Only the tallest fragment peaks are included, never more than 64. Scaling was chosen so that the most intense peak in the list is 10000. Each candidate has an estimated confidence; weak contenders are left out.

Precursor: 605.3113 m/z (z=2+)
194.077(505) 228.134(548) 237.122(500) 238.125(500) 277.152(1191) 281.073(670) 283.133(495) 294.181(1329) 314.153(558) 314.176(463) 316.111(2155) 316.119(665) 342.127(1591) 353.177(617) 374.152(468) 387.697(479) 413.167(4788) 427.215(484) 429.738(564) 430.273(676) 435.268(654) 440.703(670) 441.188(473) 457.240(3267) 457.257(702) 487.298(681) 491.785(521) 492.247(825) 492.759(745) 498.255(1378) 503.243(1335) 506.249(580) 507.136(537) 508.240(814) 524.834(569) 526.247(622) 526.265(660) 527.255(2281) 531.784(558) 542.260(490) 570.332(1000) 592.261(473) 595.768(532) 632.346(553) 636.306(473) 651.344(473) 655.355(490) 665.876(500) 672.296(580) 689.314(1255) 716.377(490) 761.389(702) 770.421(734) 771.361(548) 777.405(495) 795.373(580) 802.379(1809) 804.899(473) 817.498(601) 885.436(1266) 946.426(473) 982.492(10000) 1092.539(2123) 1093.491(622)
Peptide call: VQPDEAIYFK
P(correct): 99%
Also possible: none
Formula: C57H84N12O17
Backbone bonds with an ion: 6 of 9
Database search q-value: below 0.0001
Organism: Schizosaccharomyces pombe
Neutral mass: 1208.608 Da
Order taken from the database: V1-Q2, E5-A6, F9-K10
Peak annotations:
194.077(505)(n/a) 228.134(548)(b2) 237.122(500)(n/a) 238.125(500)(n/a) 277.152(1191)(y2-NH3) 281.073(670)(n/a) 283.133(495)(n/a) 294.181(1329)(y2) 314.153(558)(n/a) 314.176(463)(n/a) 316.111(2155)(n/a) 316.119(665)(n/a) 342.127(1591)(int(PDE)) 353.177(617)(n/a) 374.152(468)(n/a) 387.697(479)(n/a) 413.167(4788)(int(PDEA)) 427.215(484)(n/a) 429.738(564)(n/a) 430.273(676)(n/a) 435.268(654)(n/a) 440.703(670)(n/a) 441.188(473)(n/a) 457.240(3267)(y3) 457.257(702)(n/a) 487.298(681)(n/a) 491.785(521)(n/a) 492.247(825)(n/a) 492.759(745)(n/a) 498.255(1378)(n/a) 503.243(1335)(n/a) 506.249(580)(n/a) 507.136(537)(n/a) 508.240(814)(n/a) 524.834(569)(n/a) 526.247(622)(int(PDEAI)) 526.265(660)(n/a) 527.255(2281)(n/a) 531.784(558)(n/a) 542.260(490)(n/a) 570.332(1000)(y4) 592.261(473)(n/a) 595.768(532)(n/a) 632.346(553)(n/a) 636.306(473)(n/a) 651.344(473)(n/a) 655.355(490)(n/a) 665.876(500)(n/a) 672.296(580)(n/a) 689.314(1255)(int(PDEAIY)) 716.377(490)(n/a) 761.389(702)(n/a) 770.421(734)(y6) 771.361(548)(n/a) 777.405(495)(n/a) 795.373(580)(n/a) 802.379(1809)(n/a) 804.899(473)(n/a) 817.498(601)(n/a) 885.436(1266)(y7) 946.426(473)(n/a) 982.492(10000)(y8) 1092.539(2123)(y9-H2O) 1093.491(622)(n/a)

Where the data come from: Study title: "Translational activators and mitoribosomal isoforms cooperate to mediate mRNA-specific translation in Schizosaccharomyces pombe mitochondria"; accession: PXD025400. organism=Schizosaccharomyces pombe 927. The sample: material: mitochondria; extract: anti-cMyc immunoprecipitate. Proteins were digested with trypsin. Spectrometer: timsTOF Pro.